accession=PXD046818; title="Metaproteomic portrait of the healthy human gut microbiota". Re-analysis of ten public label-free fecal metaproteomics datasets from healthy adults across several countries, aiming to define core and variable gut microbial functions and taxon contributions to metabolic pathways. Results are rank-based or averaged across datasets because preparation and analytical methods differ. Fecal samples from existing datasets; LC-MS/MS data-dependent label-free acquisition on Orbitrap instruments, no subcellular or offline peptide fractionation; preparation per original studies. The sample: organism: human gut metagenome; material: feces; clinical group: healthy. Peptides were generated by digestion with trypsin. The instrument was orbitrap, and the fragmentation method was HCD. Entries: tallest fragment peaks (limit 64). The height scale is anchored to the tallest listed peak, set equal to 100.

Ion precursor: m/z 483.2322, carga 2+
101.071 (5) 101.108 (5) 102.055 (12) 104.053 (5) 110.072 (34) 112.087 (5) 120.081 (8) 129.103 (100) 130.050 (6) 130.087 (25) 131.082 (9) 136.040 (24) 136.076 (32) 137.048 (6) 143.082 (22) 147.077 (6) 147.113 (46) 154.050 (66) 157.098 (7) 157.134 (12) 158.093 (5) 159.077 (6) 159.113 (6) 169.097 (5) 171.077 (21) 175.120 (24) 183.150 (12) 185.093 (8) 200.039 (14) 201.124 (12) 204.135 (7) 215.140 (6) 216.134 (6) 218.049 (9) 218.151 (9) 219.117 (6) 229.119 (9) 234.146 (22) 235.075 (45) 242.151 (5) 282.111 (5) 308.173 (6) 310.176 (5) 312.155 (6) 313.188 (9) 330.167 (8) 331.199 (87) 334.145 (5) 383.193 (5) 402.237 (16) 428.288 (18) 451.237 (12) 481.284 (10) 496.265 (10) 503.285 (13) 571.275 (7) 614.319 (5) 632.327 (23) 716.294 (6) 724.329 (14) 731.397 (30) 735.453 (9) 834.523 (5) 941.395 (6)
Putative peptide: SM(ox)VETAPSK 0.99
PTMs: oxidation on M2; Precursor error: -3.8 ppm; Matched intensity: 51%; Cleavages seen: 7 of 8; Observed mass: 964.450 Da; Order taken from the database: S1-M2
Fragment assignments:
101.108	imm K
102.055	imm E
104.053	imm M
129.103	y1-H2O
130.087	y1-NH3
147.113	y1
171.077	b2-CH4SO
216.134	y2-H2O
234.146	y2
235.075	b2
312.155	internal VET-H2O
313.188	y3-H2O
330.167	internal VET
331.199	y3
334.145	b3
402.237	y4
451.237	prec-CH4SO++
503.285	y5
571.275	b6-CH4SO
614.319	y6-H2O
632.327	y6
731.397	y7